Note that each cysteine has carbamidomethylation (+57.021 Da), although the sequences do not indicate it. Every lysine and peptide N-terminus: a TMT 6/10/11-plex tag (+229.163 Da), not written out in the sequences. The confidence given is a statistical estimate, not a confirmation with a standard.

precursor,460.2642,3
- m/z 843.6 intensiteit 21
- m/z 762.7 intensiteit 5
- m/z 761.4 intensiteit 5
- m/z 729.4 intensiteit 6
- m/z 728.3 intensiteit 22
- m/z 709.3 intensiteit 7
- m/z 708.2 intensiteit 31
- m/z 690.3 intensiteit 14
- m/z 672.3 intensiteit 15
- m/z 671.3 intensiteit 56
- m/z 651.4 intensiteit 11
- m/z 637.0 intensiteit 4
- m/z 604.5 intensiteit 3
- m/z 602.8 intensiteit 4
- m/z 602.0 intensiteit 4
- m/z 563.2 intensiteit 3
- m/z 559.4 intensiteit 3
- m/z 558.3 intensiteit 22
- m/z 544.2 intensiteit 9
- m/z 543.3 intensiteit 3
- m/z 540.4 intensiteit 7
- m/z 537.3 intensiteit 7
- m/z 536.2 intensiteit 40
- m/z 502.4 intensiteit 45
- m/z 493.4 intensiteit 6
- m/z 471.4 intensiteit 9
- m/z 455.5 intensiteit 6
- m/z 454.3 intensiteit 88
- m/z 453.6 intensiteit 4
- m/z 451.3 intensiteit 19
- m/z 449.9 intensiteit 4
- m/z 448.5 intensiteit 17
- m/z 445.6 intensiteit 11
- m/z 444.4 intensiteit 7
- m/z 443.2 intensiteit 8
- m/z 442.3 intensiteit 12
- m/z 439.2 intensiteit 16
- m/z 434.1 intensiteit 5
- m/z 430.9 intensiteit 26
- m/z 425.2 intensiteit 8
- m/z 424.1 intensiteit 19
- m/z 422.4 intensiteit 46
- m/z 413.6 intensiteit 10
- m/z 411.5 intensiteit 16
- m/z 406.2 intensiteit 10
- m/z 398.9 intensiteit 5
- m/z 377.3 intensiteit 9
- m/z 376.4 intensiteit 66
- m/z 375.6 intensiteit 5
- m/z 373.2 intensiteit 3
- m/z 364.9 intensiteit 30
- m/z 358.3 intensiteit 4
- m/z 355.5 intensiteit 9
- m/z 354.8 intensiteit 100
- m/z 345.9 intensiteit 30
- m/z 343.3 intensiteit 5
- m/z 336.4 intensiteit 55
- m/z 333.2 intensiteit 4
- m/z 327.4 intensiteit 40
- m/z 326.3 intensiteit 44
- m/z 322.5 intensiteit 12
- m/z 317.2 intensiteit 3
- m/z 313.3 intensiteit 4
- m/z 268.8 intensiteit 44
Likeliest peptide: IQSLGDCK, probability 0.99
Calculated mass: 1377.7692 Da; Precursor error: +1.2 ppm; Intensity explained: 69%; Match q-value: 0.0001; Taxon: Mus musculus
Annotated peaks:
268.8 → y2(2+)
326.3 → y3(2+)
336.4 → b4(2+)
343.3 → b1
354.8 → y4(2+)
364.9 → b5(2+)
376.4 → y1
377.3 → y1+i
411.5 → y5(2+)
422.4 → b6(2+)
454.3 → prec-18(3+)
471.4 → b2
502.4 → b7(2+)
536.2 → y2
537.3 → y2+i
540.4 → b3-18
558.3 → b3
559.4 → b3+i
651.4 → y3
671.3 → b4
672.3 → b4+i
708.2 → y4
709.3 → y4+i
728.3 → b5
729.4 → b5+i
843.6 → b6

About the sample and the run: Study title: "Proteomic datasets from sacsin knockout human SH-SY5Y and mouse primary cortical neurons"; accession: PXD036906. The sample was sourced from Mus musculus. Cleavage enzyme: trypsin. For these spectra the fragmentation method was CID. Low-resolution MS/MS; allow 0.5 m/z on fragment masses.